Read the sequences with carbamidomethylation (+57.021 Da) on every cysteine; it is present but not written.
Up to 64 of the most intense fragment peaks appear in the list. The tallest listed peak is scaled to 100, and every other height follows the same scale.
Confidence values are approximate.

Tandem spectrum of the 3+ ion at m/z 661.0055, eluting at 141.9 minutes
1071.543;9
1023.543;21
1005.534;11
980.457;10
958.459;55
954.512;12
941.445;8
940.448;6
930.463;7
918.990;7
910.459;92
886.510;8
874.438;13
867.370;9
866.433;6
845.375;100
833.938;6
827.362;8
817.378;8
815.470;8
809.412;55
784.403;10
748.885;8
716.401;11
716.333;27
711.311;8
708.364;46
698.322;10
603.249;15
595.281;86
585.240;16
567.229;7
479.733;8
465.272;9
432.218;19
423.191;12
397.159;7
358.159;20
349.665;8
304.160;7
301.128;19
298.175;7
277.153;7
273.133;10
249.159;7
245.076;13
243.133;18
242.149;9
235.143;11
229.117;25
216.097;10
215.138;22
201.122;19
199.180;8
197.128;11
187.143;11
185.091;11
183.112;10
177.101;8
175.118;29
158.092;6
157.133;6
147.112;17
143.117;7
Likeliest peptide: HYNSTLELLTTLYQER [almost certain, 99%]
Modified residues: none; Chemical formula: C88H137N23O29; Calculated mass: 1979.9953 Da; Error: -0.3 ppm; Explained intensity: 71%; Backbone bonds with an ion: 12 of 15; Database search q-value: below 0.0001; Source protein: Envoplakin-like (LOC115575925, A0A671TZM8); Organism: Sparus aurata; Order not shown by the fragments: H1-Y2, N3-T5
Annotated peaks: 158.092 is y1-NH3, 175.118 is y1, 187.143 is internal-TL-CO, 197.128 is internal-TL-H2O, 215.138 is internal-TL, 243.133 is internal-LE, 249.159 is internal-LY-CO, 273.133 is a2, 277.153 is internal-LY, 301.128 is b2, 304.160 is y2, 349.665 is b6-H2O^2+, 397.159 is b3-H2O, 423.191 is b7^2+, 432.218 is y3, 479.733 is b8^2+, 585.240 is b5-H2O, 595.281 is y4, 603.249 is b5, 698.322 is b6-H2O, 708.364 is y5, 716.333 is b6, 809.412 is y6, 817.378 is a7, 827.362 is b7-H2O, 845.375 is b7, 910.459 is y7, 930.463 is a8, 940.448 is b8-H2O, 958.459 is b8, 1005.534 is y8-H2O, 1023.543 is y8, 1071.543 is b9

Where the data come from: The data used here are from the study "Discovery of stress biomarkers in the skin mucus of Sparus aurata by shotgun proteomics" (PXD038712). The sample is from Sparus aurata. Sample conditions: material: skin mucus; treatment: hypoxia. Proteolysis was carried out with trypsin. Measurements were performed with Q Exactive as the instrument.